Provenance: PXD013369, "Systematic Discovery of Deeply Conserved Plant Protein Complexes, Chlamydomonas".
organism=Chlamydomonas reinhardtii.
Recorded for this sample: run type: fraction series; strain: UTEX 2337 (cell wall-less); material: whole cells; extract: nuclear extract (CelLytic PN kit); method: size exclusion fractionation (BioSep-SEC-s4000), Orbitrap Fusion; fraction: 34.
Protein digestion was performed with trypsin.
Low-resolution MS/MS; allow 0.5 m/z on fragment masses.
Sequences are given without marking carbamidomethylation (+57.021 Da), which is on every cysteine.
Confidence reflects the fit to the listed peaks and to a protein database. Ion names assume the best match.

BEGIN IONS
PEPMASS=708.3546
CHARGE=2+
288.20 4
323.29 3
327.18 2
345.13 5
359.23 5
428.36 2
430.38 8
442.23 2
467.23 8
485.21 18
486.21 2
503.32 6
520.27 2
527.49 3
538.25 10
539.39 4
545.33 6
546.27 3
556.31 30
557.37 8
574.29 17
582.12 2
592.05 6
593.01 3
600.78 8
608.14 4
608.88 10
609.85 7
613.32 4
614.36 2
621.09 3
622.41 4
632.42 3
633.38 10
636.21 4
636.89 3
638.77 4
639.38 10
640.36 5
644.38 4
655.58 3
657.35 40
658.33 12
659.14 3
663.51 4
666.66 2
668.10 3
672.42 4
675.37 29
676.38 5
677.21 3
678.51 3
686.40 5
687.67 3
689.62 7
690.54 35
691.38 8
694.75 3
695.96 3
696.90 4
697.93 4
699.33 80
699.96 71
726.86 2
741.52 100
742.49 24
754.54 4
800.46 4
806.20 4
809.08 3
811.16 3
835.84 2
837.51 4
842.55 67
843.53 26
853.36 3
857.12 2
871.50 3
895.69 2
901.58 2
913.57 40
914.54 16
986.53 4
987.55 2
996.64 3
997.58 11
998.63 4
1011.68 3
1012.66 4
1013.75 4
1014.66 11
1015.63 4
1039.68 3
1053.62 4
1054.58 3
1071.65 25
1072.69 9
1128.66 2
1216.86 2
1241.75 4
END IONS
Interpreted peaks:
* 288.20 = y2
* 359.23 = y3
* 430.38 = y4
* 545.33 = y5
* 644.38 = y6
* 741.52 = y7
* 842.55 = y8
* 913.57 = y9
* 1014.66 = y10
* 1071.65 = y11
* 345.13 = b4
* 503.32 = b6
* 574.29 = b7
* 675.37 = b8
* 871.50 = b10
* 986.53 = b11
* 1128.66 = b13
* 1241.75 = b14
* 996.64 = y10-H2O
* 997.58 = y10-NH3
* 1053.62 = y11-H2O
* 327.18 = b4-H2O
* 485.21 = b6-H2O
* 556.31 = b7-H2O
* 657.35 = b8-H2O
* 699.33 = p-H2O 2+
* 486.21 = b6-H2O 13C
* 557.37 = b7-H2O 13C
* 658.33 = b8-H2O 13C
* 676.38 = b8 13C
* 742.49 = y7 13C
* 843.53 = y8 13C
* 914.54 = y9 13C
* 987.55 = b11 13C
* 998.63 = y10-NH3 13C
* 1015.63 = y10 13C
* 1072.69 = y11 13C
First choice: SGAEGTATPVDAAIR (99%)
Mods: none
Share of listed intensity explained: 65%
Backbone bonds with an ion: 11 of 14
Source protein: KANL3/Tex30 alpha/beta hydrolase-like domain-containing protein (CHLRE_16g660024v5, A0A2K3CTH3)
Organism: Chlamydomonas reinhardtii
Observed mass: 1414.695 Da
Order taken from the database: S1-E4